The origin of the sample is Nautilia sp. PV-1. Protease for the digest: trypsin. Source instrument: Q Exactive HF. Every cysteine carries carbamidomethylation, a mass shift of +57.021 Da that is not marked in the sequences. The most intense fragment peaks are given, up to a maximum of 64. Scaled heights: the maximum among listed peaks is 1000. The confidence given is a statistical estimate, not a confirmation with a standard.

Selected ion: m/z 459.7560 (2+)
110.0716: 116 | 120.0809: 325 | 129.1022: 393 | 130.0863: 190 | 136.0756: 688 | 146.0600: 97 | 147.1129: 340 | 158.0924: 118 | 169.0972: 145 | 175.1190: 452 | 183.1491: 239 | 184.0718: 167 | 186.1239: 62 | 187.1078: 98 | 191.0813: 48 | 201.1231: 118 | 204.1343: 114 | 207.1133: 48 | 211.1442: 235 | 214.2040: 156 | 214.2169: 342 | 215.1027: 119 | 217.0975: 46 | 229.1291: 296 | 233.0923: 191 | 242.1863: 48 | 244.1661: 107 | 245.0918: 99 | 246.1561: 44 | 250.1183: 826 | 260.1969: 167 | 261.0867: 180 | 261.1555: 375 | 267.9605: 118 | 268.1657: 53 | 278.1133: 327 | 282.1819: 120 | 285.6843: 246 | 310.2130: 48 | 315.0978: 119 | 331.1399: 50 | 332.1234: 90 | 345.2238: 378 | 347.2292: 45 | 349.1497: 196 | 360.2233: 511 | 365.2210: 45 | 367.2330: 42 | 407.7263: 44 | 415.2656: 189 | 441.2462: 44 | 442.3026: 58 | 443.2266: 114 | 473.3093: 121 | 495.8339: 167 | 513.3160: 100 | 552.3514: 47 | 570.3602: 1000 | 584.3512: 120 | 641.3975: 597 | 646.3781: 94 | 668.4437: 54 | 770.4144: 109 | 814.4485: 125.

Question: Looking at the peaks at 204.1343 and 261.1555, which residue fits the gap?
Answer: Difference 57.0212, in line with glycine (G) (residue mass 57.0215).

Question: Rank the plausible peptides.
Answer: NYAPIVGGK (confidence 0.99)

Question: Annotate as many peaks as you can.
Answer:
- y1, 147.11
- y2, 204.13
- y3, 261.16
- y4, 360.22
- y5, 473.31
- y6, 570.36
- y6^2+, 285.68
- y7, 641.40
- b2, 278.11
- b3, 349.15
- y1-H2O, 129.10
- y1-NH3, 130.09
- y2-H2O, 186.12
- y2-NH3, 187.11
- b2-NH3, 261.09
- b3-H2O, 331.14
- b3-NH3, 332.12
- a2, 250.12
- int(AP), 169.10
- int(PI-CO), 183.15
- int(PI), 211.14
- int(API), 282.18
- int(PIV), 310.21
- int(PIVG), 367.23
- immonium Y, 136.08